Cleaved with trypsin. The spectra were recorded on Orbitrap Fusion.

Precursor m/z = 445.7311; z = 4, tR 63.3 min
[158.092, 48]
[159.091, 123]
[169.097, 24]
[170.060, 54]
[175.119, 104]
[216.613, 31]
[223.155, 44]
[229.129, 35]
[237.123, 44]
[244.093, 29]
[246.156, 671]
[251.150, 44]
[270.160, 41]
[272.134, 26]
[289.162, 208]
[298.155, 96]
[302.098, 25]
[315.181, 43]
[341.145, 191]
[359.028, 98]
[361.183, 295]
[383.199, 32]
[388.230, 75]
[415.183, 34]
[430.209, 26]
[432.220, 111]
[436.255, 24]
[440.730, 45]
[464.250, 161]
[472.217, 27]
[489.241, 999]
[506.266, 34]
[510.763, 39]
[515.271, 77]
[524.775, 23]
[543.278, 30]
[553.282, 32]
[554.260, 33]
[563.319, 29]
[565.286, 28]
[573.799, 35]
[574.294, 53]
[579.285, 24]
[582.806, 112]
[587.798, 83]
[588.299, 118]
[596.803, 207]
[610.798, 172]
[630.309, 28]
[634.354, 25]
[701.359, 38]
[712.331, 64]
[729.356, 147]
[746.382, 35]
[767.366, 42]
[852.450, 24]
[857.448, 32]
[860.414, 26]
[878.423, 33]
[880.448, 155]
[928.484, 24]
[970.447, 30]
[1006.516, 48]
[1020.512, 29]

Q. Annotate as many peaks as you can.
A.
b(2)(2+) 158.092
imm W 159.091
y(1) 175.119
y(4)(2+) 216.613
y(2)-NH3 229.129
int(GAD) 244.093
y(2) 246.156
b(2)-NH3 298.155
int(DEG) 302.098
b(2) 315.181
y(3) 361.183
int(DEGI) 415.183
b(3) 430.209
y(4) 432.220
int(KATY) 464.250
y(5)-NH3 472.217
y(5) 489.241
b(9)-H2O(2+) 506.266
b(9)(2+) 515.271
b(10)-H2O(2+) 587.798
b(10)-H2O(2+) isotope 588.299
b(10)(2+) 596.803
b(13)-H2O(2+) 701.359
b(6)-NH3 712.331
b(6) 729.356
b(7) 857.448
b(8) 928.484

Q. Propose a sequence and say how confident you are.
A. WKDEGIKATYVGADAR, probability 0.99
Apparently also in the isolation window: HIGKDTDIPAGDIGVGGR, charge 4, m/z 445.24; its peaks: b(2) 251.150, y(3) 289.162, y(4) 388.230, b(7) 767.366, b(8) 880.448